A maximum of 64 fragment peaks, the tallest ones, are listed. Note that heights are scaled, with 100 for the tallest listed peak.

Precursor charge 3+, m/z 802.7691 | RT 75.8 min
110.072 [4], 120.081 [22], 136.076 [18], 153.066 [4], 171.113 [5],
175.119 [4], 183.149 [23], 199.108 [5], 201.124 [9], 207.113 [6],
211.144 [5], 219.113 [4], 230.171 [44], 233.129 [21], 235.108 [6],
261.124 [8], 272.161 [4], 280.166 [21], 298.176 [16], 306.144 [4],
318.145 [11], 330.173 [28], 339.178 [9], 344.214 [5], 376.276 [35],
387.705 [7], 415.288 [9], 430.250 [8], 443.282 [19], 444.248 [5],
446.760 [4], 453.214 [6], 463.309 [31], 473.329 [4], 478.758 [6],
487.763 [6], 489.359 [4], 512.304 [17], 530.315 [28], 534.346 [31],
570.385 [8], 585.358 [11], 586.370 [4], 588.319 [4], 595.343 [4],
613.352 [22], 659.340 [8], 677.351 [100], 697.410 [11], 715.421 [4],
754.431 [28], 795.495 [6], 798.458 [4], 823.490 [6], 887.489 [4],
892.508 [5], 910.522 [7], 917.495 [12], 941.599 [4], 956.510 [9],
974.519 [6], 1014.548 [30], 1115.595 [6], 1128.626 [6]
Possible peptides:
* [+229.1629]-GGVSM[+15.9949]PLSFAVTPYGYASK[+229.1629] | confident
Modified residues: a TMT 6/10/11-plex tag on the N-terminus, oxidation on M5 and a TMT 6/10/11-plex tag on K19 | Precursor mass error: +6.1 ppm | Explained intensity: 81% | Cleavages seen: 14 of 18 | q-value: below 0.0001 | Protein match: Myomesin-1 (Myom1, Q62234) | Taxon: Mus musculus | Order not fixed by the main ion series: G1-G2, P6-L7, F9-V11
Fragment annotation:
120.081: F immonium
136.076: Y immonium
171.113: AV internal
183.149: PL-28 internal
199.108: TP internal
201.124: LS internal
207.113: SF-28 internal
211.144: PL internal
219.113: FA internal
230.171: cleaved tag
233.129: PY-28 internal
235.108: SF internal
261.124: PY internal
272.161: AVT internal
280.166: PLS-18 internal
298.176: PLS internal
306.144: SFA internal
318.145: PYG internal
344.214: b2
376.276: y1
415.288: a3
443.282: b3
463.309: y2
512.304: b4-18
530.315: b4
534.346: y3
613.352: b5-64
659.340: b5-18
677.351: b5
697.410: y4
754.431: y5
823.490: b7-64
887.489: b7
910.522: b8-64
917.495: y6
956.510: b8-18
974.519: b8
1014.548: y7
1115.595: y8
1128.626: b10-64

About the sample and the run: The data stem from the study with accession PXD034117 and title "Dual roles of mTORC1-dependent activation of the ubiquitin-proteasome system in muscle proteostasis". This one is from Mus musculus. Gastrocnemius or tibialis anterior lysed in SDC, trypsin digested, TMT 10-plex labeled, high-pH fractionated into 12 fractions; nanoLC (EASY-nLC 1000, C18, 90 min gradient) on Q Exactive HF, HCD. Conditions of this sample: material: skeletal muscle. Enzymatic digestion was performed using trypsin. Spectra were acquired on Q Exactive HF.